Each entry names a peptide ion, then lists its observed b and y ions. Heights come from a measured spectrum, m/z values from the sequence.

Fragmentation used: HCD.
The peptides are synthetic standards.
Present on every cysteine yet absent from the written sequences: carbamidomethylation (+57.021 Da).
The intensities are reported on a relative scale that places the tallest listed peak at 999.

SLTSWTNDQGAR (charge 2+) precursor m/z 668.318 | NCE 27
  175.12:64 (y1)
  201.12:544 (b2)
  246.16:29 (y2)
  302.17:253 (b3)
  303.18:153 (y3)
  381.18:3 (y7(2+))
  389.20:49 (b4)
  431.24:192 (y4)
  474.22:235 (y8(2+))
  517.74:41 (y9(2+))
  546.26:123 (y5)
  568.26:185 (y10(2+))
  575.28:20 (b5)
  624.80:18 (y11(2+))
  660.31:403 (y6)
  676.33:16 (b6)
  761.35:999 (y7)
  905.40:7 (b8)
  947.43:524 (y8)
  1034.46:499 (y9)
  1090.48:3 (b10)
  1135.51:386 (y10)

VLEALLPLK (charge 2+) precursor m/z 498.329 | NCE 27
  147.11:43 (y1)
  213.16:625 (b2)
  260.20:20 (y2)
  292.21:5 (y5(2+))
  327.73:1 (y6(2+))
  342.20:104 (b3)
  357.25:791 (y3)
  392.25:7 (y7(2+))
  413.24:72 (b4)
  448.79:71 (y8(2+))
  470.33:173 (y4)
  526.32:45 (b5)
  583.42:137 (y5)
  639.41:15 (b6)
  654.45:365 (y6)
  736.46:14 (b7)
  783.50:999 (y7)
  896.58:138 (y8)

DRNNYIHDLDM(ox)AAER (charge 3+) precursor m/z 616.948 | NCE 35
  175.12:422 (y1)
  223.62:2 (y4(2+))
  250.61:31 (b4(2+))
  272.14:57 (b2)
  304.16:52 (y2)
  332.15:110 (b5(2+))
  354.65:3 (y6(2+))
  375.20:115 (y3)
  386.18:40 (b3)
  388.69:13 (b6(2+))
  411.19:9 (y7(2+))
  446.24:238 (y4)
  457.22:443 (b7(2+))
  500.22:713 (b4)
  514.73:999 (b8(2+))
  537.24:201 (y9(2+))
  571.27:137 (b9(2+))
  593.27:147 (y5)
  593.78:13 (y10(2+))
  628.79:248 (b10(2+))
  663.28:756 (b5)
  702.30:54 (b11(2+))
  708.30:124 (y6)
  737.82:23 (b12(2+))
  773.34:5 (b13(2+))
  776.37:864 (b6)
  789.35:6 (y13(2+))
  821.38:114 (y7)
  913.43:36 (b7)
  936.41:167 (y8)
  1028.45:24 (b8)
  1073.47:70 (y9)
  1186.55:4 (y10)
  1256.57:5 (b10)

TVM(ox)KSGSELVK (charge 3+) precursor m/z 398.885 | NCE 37
  147.11:999 (y1)
  201.12:183 (b2)
  246.18:360 (y2)
  359.27:133 (y3)
  632.36:108 (y6)
  719.39:346 (y7)
  847.49:113 (y8)

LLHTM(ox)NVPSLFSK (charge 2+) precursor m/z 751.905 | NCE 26
  147.11:51 (y1)
  227.18:10 (b2)
  234.14:181 (y2)
  364.23:225 (b3)
  381.21:119 (y3)
  413.22:7 (b7(2+))
  461.74:5 (b8(2+))
  465.28:54 (b4)
  494.30:26 (y4)
  505.26:10 (b9(2+))
  561.80:14 (b10(2+))
  570.29:13 (y10(2+))
  581.33:20 (y5)
  612.32:27 (b5)
  635.34:16 (b11(2+))
  638.82:999 (y11(2+))
  678.38:339 (y6)
  678.85:10 (b12(2+))
  695.36:114 (y12(2+))
  726.36:46 (b6)
  777.45:34 (y7)
  825.43:231 (b7)
  891.49:57 (y8)
  922.48:8 (b8)
  1009.51:29 (b9)
  1038.53:81 (y9)
  1122.60:85 (b10)
  1139.58:180 (y10)
  1269.67:74 (b11)
  1276.64:49 (y11)
  1356.70:24 (b12)